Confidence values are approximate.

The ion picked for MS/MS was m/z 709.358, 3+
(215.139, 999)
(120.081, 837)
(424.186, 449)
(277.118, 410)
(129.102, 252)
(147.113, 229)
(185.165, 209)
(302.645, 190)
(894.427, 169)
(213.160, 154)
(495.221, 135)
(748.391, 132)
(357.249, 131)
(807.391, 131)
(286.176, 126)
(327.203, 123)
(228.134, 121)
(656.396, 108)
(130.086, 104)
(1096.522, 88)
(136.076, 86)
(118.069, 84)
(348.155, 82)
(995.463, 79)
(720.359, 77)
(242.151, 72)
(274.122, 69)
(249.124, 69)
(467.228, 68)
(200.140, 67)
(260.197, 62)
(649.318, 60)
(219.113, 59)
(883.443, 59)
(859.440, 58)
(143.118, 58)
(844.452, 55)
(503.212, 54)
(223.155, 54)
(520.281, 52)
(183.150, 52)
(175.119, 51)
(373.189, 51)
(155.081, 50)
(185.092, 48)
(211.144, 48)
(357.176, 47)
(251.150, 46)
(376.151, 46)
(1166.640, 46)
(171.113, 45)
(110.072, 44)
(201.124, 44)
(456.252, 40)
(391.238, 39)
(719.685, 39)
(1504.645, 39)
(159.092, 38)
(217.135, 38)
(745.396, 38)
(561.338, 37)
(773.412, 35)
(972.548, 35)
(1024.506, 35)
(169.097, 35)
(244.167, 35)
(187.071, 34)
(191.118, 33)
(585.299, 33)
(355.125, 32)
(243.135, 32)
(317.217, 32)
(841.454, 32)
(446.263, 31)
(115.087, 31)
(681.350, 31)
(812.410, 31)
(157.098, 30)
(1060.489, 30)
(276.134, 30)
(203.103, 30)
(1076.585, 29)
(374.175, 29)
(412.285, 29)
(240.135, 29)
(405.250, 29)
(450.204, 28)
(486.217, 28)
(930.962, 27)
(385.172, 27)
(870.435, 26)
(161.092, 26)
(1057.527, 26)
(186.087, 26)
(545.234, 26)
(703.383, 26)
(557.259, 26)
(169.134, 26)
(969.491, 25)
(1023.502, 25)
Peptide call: VLNLEEGGAFTTSSAEEMLK [90%]
Elemental formula: C91H148N22O34S | Monoisotopic mass: 2125.0249 Da | Matched intensity: 35% | Cleavages seen: 14 of 19 | Protein's organism: Brachypodium distachyon | Precursor neutral mass: 2125.052 Da | Stretches of unproven order: V1-L2, L4-G8
Explained peaks: 120.08 F immonium | 129.10 y1-H2O | 130.09 y1-NH3 | 147.11 y1 | 185.17 a2 | 186.09 int(GGA) | 213.16 b2 | 260.20 y2 | 276.13 int(GAF) | 327.20 b3 | 357.18 int(NLE) | 374.18 int(EML) | 391.24 y3 | 486.22 int(NLEE) | 520.28 y4 | 649.32 y5 | 681.35 b6-NH3 | 720.36 y6 | 807.39 y7 | 812.41 b8 | 883.44 b9 | 894.43 y8 | 995.46 y9 | 1096.52 y10

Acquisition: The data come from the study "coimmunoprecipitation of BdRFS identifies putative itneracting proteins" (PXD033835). Species of origin: Brachypodium distachyon. Sample conditions: material: leaf; health: healthy; extract: co-immunoprecipitation eluate, in-gel trypsin digest. Proteolytic enzyme: trypsin. Note that the data were acquired on Q Exactive HF with HCD fragmentation.